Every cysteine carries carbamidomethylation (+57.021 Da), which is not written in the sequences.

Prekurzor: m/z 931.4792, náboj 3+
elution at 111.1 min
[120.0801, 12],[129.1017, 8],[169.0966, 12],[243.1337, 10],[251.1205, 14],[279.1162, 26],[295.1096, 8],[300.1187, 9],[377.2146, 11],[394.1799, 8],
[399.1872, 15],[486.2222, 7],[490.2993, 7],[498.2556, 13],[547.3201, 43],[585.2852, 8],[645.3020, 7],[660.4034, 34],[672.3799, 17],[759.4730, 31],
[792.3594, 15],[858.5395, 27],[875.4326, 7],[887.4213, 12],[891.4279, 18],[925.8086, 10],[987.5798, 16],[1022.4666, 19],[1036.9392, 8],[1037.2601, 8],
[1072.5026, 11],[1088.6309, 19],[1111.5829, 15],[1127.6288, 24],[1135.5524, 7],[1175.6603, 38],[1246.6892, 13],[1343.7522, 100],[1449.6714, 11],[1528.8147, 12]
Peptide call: FM(+15.99)VPSDVVMLEGQPASTEVVIGLTTR - almost certain
Protein match: Serine/threonine-protein kinase ROP18 (ROP18, Q2PAY2)
Peak identities:
[120.0801, 12] <imm F>,[129.1017, 8] <unknown>,[169.0966, 12] <internal-PA>,[243.1337, 10] <internal-LE>,[251.1205, 14] <unknown>,[279.1162, 26] <unknown>,[295.1096, 8] <b2>,[300.1187, 9] <internal-PSD>,[377.2146, 11] <y3>,[394.1799, 8] <b3>,
[399.1872, 15] <internal-VPSD>,[486.2222, 7] <internal-PASTE>,[490.2993, 7] <y4>,[498.2556, 13] <internal-PSDVV>,[547.3201, 43] <y5>,[585.2852, 8] <internal-PASTEV>,[645.3020, 7] <unknown>,[660.4034, 34] <y6>,[672.3799, 17] <y13++>,[759.4730, 31] <y7>,
[792.3594, 15] <b7>,[858.5395, 27] <y8>,[875.4326, 7] <unknown>,[887.4213, 12] <unknown>,[891.4279, 18] <b8>,[925.8086, 10] <precursor-NH3+++>,[987.5798, 16] <y9>,[1022.4666, 19] <b9>,[1036.9392, 8] <unknown>,[1037.2601, 8] <unknown>,
[1072.5026, 11] <unknown>,[1088.6309, 19] <y10>,[1111.5829, 15] <unknown>,[1127.6288, 24] <unknown>,[1135.5524, 7] <b10>,[1175.6603, 38] <y11>,[1246.6892, 13] <y12>,[1343.7522, 100] <y13>,[1449.6714, 11] <b13>,[1528.8147, 12] <unknown>

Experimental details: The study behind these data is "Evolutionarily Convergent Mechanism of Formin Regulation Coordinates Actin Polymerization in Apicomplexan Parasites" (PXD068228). The sample is from Toxoplasma gondii ME49. Recorded for this sample: strain: ME49; extract: in-gel tryptic digest. Enzyme: trypsin. The instrument was Orbitrap Eclipse.